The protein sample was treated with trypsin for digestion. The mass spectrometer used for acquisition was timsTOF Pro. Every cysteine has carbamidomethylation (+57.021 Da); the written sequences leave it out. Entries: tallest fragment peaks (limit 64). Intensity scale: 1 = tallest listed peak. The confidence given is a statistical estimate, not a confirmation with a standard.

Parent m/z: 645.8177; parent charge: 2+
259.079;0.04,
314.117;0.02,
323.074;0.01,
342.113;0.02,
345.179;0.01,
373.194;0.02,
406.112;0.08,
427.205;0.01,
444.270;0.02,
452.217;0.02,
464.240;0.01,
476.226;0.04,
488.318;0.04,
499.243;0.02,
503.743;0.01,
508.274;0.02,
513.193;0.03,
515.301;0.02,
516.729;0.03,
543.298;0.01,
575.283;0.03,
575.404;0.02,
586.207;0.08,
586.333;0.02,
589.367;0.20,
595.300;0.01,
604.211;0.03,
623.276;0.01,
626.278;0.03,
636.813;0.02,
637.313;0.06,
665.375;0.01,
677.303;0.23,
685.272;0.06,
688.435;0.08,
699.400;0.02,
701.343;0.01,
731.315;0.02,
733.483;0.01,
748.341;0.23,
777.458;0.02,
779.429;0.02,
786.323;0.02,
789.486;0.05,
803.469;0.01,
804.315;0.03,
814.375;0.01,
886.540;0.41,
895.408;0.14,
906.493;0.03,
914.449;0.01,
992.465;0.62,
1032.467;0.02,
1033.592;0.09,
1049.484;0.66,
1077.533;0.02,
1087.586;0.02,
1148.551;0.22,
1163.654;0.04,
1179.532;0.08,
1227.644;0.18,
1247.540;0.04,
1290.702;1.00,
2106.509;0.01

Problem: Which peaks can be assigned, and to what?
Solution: 476.226: y3 +WDR; 677.303: y5 +SN; 748.341: y6 +A; 895.408: y7 +F; 992.465: y8 +P; 1049.484: y9 +G; 1148.551: y10 +V; 543.298: b6; 731.315: y6-NH3; 1032.467: y9-NH3; 516.729: y9-NH3(2+); 515.301: a6; 636.813: precursor-H2O(2+)

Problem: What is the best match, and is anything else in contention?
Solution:
1. AAVGPFASNWDR, probability 0.99

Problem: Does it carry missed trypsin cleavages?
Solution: No missed cleavages.